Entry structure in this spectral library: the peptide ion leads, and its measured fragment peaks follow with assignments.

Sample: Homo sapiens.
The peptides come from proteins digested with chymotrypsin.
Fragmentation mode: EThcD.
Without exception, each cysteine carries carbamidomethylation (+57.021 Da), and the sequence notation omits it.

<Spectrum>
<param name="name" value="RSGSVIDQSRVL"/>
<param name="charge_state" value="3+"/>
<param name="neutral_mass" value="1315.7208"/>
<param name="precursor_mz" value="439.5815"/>
<ms2>
<p mz="130.122" i="2"/>
<p mz="132.102" i="5" label="y1"/>
<p mz="144.633" i="2"/>
<p mz="157.109" i="2"/>
<p mz="174.135" i="11" label="c1"/>
<p mz="178.317" i="2"/>
<p mz="201.135" i="2"/>
<p mz="213.172" i="10"/>
<p mz="216.146" i="2" label="a2"/>
<p mz="223.108" i="2"/>
<p mz="229.119" i="2" label="internal-ID"/>
<p mz="231.171" i="2" label="y2"/>
<p mz="244.094" i="2" label="internal-DQ"/>
<p mz="261.168" i="13" label="c2"/>
<p mz="274.176" i="2"/>
<p mz="300.678" i="12" label="b6++"/>
<p mz="301.685" i="3" label="y5++"/>
<p mz="318.190" i="71" label="c3"/>
<p mz="328.199" i="12"/>
<p mz="348.204" i="2"/>
<p mz="358.192" i="8" label="b7++"/>
<p mz="359.199" i="12" label="y6++"/>
<p mz="361.208" i="2"/>
<p mz="371.254" i="9" label="z3"/>
<p mz="387.273" i="5" label="y3"/>
<p mz="405.222" i="29" label="c4"/>
<p mz="415.232" i="2"/>
<p mz="415.742" i="5" label="y7++"/>
<p mz="421.156" i="2"/>
<p mz="422.221" i="5" label="b8++"/>
<p mz="427.905" i="2"/>
<p mz="433.579" i="14" label="precursor-H2O+++"/>
<p mz="441.284" i="3"/>
<p mz="457.278" i="2" label="y4-NH3"/>
<p mz="458.287" i="41" label="z4"/>
<p mz="459.269" i="2" label="a5"/>
<p mz="465.738" i="3" label="b9++"/>
<p mz="474.305" i="13" label="y4"/>
<p mz="487.264" i="22" label="b5"/>
<p mz="504.291" i="25" label="c5"/>
<p mz="521.802" i="3"/>
<p mz="528.316" i="10"/>
<p mz="530.294" i="3"/>
<p mz="543.788" i="8" label="b10++"/>
<p mz="552.302" i="75" label="c10++"/>
<p mz="573.362" i="15"/>
<p mz="579.829" i="10"/>
<p mz="585.989" i="2"/>
<p mz="586.345" i="61" label="z5"/>
<p mz="593.323" i="34" label="b11++"/>
<p mz="600.349" i="12" label="b6"/>
<p mz="601.836" i="100" label="c11++"/>
<p mz="602.362" i="7" label="y5"/>
<p mz="617.375" i="59" label="c6"/>
<p mz="622.831" i="3"/>
<p mz="628.373" i="2"/>
<p mz="628.869" i="2"/>
<p mz="629.364" i="34"/>
<p mz="688.389" i="5"/>
<p mz="700.367" i="2" label="y6-NH3"/>
<p mz="701.373" i="38" label="z6"/>
<p mz="715.376" i="3" label="b7"/>
<p mz="717.391" i="34" label="y6"/>
<p mz="732.402" i="74" label="c7"/>
<p mz="814.457" i="21" label="z7"/>
<p mz="816.453" i="3"/>
<p mz="830.476" i="3" label="y7"/>
<p mz="860.461" i="57" label="c8"/>
<p mz="879.481" i="2"/>
<p mz="903.480" i="2"/>
<p mz="913.526" i="25" label="z8"/>
<p mz="929.544" i="4" label="y8"/>
<p mz="944.495" i="2"/>
<p mz="947.494" i="37" label="c9"/>
<p mz="1000.558" i="59" label="z9"/>
<p mz="1016.577" i="13" label="y9"/>
<p mz="1057.579" i="9" label="z10"/>
<p mz="1073.598" i="8" label="y10"/>
<p mz="1087.577" i="6"/>
<p mz="1103.595" i="4" label="c10"/>
<p mz="1104.602" i="13"/>
<p mz="1144.612" i="18" label="z11"/>
<p mz="1158.650" i="2"/>
<p mz="1159.657" i="4"/>
<p mz="1186.645" i="9"/>
<p mz="1187.634" i="7"/>
<p mz="1202.663" i="4" label="c11"/>
<p mz="1203.671" i="18"/>
<p mz="1216.645" i="2"/>
<p mz="1258.701" i="18"/>
</ms2>
</Spectrum>
Confidence in the match: 99%

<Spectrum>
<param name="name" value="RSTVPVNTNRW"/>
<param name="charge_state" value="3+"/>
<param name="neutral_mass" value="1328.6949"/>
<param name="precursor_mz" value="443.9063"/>
<ms2>
<p mz="148.514" i="5"/>
<p mz="174.135" i="13" label="c1"/>
<p mz="178.310" i="7"/>
<p mz="178.317" i="18"/>
<p mz="194.191" i="15"/>
<p mz="215.139" i="5"/>
<p mz="217.119" i="6"/>
<p mz="228.146" i="5"/>
<p mz="243.134" i="7"/>
<p mz="261.167" i="32" label="c2"/>
<p mz="262.119" i="20"/>
<p mz="271.159" i="17" label="b5++"/>
<p mz="301.190" i="23"/>
<p mz="320.694" i="7" label="b6++"/>
<p mz="322.691" i="10"/>
<p mz="324.193" i="11"/>
<p mz="345.670" i="6" label="y5++"/>
<p mz="362.216" i="58" label="c3"/>
<p mz="400.244" i="16"/>
<p mz="415.234" i="6"/>
<p mz="416.263" i="16"/>
<p mz="426.167" i="7"/>
<p mz="426.200" i="5"/>
<p mz="426.237" i="6"/>
<p mz="434.750" i="58"/>
<p mz="437.904" i="38" label="precursor-H2O+++"/>
<p mz="453.236" i="8"/>
<p mz="459.224" i="24" label="z3"/>
<p mz="464.226" i="6"/>
<p mz="470.274" i="4"/>
<p mz="475.243" i="5" label="y3"/>
<p mz="513.365" i="6"/>
<p mz="529.287" i="20"/>
<p mz="545.306" i="19"/>
<p mz="549.818" i="7"/>
<p mz="558.338" i="8" label="c5"/>
<p mz="560.272" i="33" label="z4"/>
<p mz="571.825" i="65" label="c10++"/>
<p mz="576.291" i="12" label="y4"/>
<p mz="590.297" i="23"/>
<p mz="590.388" i="6"/>
<p mz="592.989" i="8"/>
<p mz="593.269" i="8"/>
<p mz="599.291" i="5"/>
<p mz="606.339" i="6"/>
<p mz="607.342" i="7"/>
<p mz="613.392" i="7"/>
<p mz="628.354" i="6"/>
<p mz="635.353" i="11"/>
<p mz="674.315" i="36" label="z5"/>
<p mz="690.334" i="27" label="y5"/>
<p mz="721.401" i="5"/>
<p mz="722.313" i="11"/>
<p mz="723.316" i="12"/>
<p mz="735.383" i="9"/>
<p mz="736.385" i="9"/>
<p mz="741.440" i="25"/>
<p mz="757.435" i="15"/>
<p mz="771.385" i="5" label="y6-H2O"/>
<p mz="771.449" i="54" label="c7"/>
<p mz="772.435" i="72"/>
<p mz="773.384" i="8" label="z6"/>
<p mz="786.420" i="7"/>
<p mz="843.485" i="5"/>
<p mz="844.480" i="9"/>
<p mz="852.359" i="5"/>
<p mz="864.424" i="5"/>
<p mz="865.429" i="13"/>
<p mz="869.408" i="7"/>
<p mz="869.455" i="6"/>
<p mz="869.499" i="10"/>
<p mz="870.483" i="100"/>
<p mz="872.496" i="59" label="c8"/>
<p mz="878.483" i="6"/>
<p mz="880.974" i="8"/>
<p mz="886.449" i="12" label="y7"/>
<p mz="886.502" i="21"/>
<p mz="887.508" i="51"/>
<p mz="889.487" i="11"/>
<p mz="923.396" i="13"/>
<p mz="969.505" i="58" label="b9"/>
<p mz="986.540" i="63" label="c9"/>
<p mz="1050.501" i="7"/>
<p mz="1051.494" i="14"/>
<p mz="1070.552" i="27" label="z9"/>
<p mz="1142.642" i="6" label="c10"/>
<p mz="1143.649" i="11"/>
<p mz="1157.585" i="29" label="z10"/>
<p mz="1180.597" i="5"/>
<p mz="1227.674" i="5"/>
<p mz="1228.678" i="7"/>
<p mz="1271.665" i="44"/>
</ms2>
</Spectrum>
Confidence in the match: 99%

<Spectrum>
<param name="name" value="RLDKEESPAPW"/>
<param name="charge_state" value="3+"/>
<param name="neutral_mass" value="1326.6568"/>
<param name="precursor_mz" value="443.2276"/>
<ms2>
<p mz="130.065" i="4"/>
<p mz="148.516" i="4"/>
<p mz="174.135" i="6" label="c1"/>
<p mz="178.311" i="12"/>
<p mz="178.318" i="7"/>
<p mz="199.144" i="6"/>
<p mz="201.124" i="4"/>
<p mz="240.099" i="5"/>
<p mz="272.172" i="28"/>
<p mz="287.220" i="40" label="c2"/>
<p mz="295.094" i="10"/>
<p mz="296.098" i="20"/>
<p mz="302.151" i="23" label="y2"/>
<p mz="314.209" i="5"/>
<p mz="353.183" i="8" label="internal-SPAP"/>
<p mz="355.198" i="12"/>
<p mz="357.169" i="11" label="z3"/>
<p mz="385.256" i="12"/>
<p mz="402.247" i="70" label="c3"/>
<p mz="407.190" i="6"/>
<p mz="426.272" i="6"/>
<p mz="427.257" i="4"/>
<p mz="433.742" i="12"/>
<p mz="437.224" i="7" label="precursor-H2O+++"/>
<p mz="439.268" i="6"/>
<p mz="470.241" i="6" label="y4"/>
<p mz="482.226" i="13"/>
<p mz="484.240" i="4"/>
<p mz="486.329" i="5"/>
<p mz="486.760" i="13" label="c8++"/>
<p mz="497.264" i="5"/>
<p mz="498.281" i="11"/>
<p mz="513.766" i="39" label="b9++"/>
<p mz="514.300" i="12"/>
<p mz="530.342" i="40" label="c4"/>
<p mz="541.254" i="26" label="z5"/>
<p mz="557.273" i="11" label="y5"/>
<p mz="562.292" i="9" label="b10++"/>
<p mz="568.310" i="6"/>
<p mz="570.805" i="33" label="c10++"/>
<p mz="586.369" i="5"/>
<p mz="595.310" i="14"/>
<p mz="611.365" i="18"/>
<p mz="615.370" i="8"/>
<p mz="617.357" i="9"/>
<p mz="622.347" i="3"/>
<p mz="627.384" i="14"/>
<p mz="628.297" i="16"/>
<p mz="634.332" i="9"/>
<p mz="634.832" i="20"/>
<p mz="670.297" i="32" label="z6"/>
<p mz="686.316" i="9" label="y6"/>
<p mz="714.465" i="9"/>
<p mz="737.425" i="7"/>
<p mz="739.424" i="9"/>
<p mz="744.413" i="13"/>
<p mz="745.452" i="7"/>
<p mz="751.411" i="11"/>
<p mz="773.427" i="6"/>
<p mz="784.408" i="5"/>
<p mz="787.419" i="5" label="c6-H"/>
<p mz="788.427" i="73" label="c6"/>
<p mz="799.340" i="31" label="z7"/>
<p mz="815.359" i="5" label="y7"/>
<p mz="841.501" i="6"/>
<p mz="857.499" i="7"/>
<p mz="867.482" i="6"/>
<p mz="868.466" i="80"/>
<p mz="884.485" i="20"/>
<p mz="885.491" i="100"/>
<p mz="886.277" i="6"/>
<p mz="888.450" i="5"/>
<p mz="927.435" i="65" label="z8"/>
<p mz="943.452" i="7" label="y8"/>
<p mz="972.512" i="42" label="c8"/>
<p mz="998.470" i="5"/>
<p mz="999.538" i="4"/>
<p mz="1000.610" i="9"/>
<p mz="1042.462" i="29" label="z9"/>
<p mz="1044.604" i="4"/>
<p mz="1058.481" i="4" label="y9"/>
<p mz="1059.484" i="4" label="y9 isotope"/>
<p mz="1087.642" i="7"/>
<p mz="1124.585" i="4"/>
<p mz="1140.601" i="5" label="c10"/>
<p mz="1141.609" i="12"/>
<p mz="1155.548" i="7" label="z10"/>
<p mz="1189.695" i="4"/>
<p mz="1198.554" i="4"/>
<p mz="1225.633" i="6"/>
<p mz="1268.657" i="6"/>
<p mz="1269.651" i="14"/>
</ms2>
</Spectrum>
Confidence in the match: 99%